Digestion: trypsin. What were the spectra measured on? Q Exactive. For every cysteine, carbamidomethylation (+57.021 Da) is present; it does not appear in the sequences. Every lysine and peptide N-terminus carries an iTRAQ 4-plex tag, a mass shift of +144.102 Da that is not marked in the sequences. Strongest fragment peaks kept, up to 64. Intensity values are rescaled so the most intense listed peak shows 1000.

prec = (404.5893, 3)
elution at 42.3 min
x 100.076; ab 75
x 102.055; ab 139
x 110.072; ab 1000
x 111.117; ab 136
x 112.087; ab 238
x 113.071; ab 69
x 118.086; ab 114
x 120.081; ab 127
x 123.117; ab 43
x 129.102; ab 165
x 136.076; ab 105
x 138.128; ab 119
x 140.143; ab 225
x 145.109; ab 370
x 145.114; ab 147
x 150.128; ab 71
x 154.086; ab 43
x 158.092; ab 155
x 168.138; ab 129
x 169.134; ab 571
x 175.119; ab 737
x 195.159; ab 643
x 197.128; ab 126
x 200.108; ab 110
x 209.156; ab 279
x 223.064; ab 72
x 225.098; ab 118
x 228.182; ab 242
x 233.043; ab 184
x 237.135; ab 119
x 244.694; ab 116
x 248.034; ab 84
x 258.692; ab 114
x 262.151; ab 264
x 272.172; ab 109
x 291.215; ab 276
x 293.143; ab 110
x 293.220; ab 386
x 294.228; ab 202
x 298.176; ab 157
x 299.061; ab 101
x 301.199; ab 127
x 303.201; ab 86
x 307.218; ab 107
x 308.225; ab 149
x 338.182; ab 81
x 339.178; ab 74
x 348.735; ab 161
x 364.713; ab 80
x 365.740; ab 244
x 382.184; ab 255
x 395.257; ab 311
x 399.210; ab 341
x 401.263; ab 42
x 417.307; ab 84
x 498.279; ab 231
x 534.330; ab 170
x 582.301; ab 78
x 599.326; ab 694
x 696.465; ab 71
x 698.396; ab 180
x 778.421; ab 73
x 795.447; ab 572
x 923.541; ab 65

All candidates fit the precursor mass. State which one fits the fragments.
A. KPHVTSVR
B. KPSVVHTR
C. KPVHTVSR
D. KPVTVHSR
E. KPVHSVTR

Answer D: KPVTVHSR.

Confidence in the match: 0.99
Explained peaks:
110.072,immonium H
112.087,immonium R-NH3
145.109,whole tag
158.092,y1-NH3
169.134,int PV-CO
175.119,y1
197.128,int PV
200.108,y3++
209.156,b1++
225.098,int HS
237.135,int VH
262.151,y2
298.176,int PVT
307.218,b3++
338.182,int TVH
348.735,b4-H2O++
382.184,y3-NH3
399.210,y3
417.307,b1
498.279,y4
582.301,y5-NH3
599.326,y5
696.465,b4-H2O
698.396,y6
778.421,y7-NH3
795.447,y7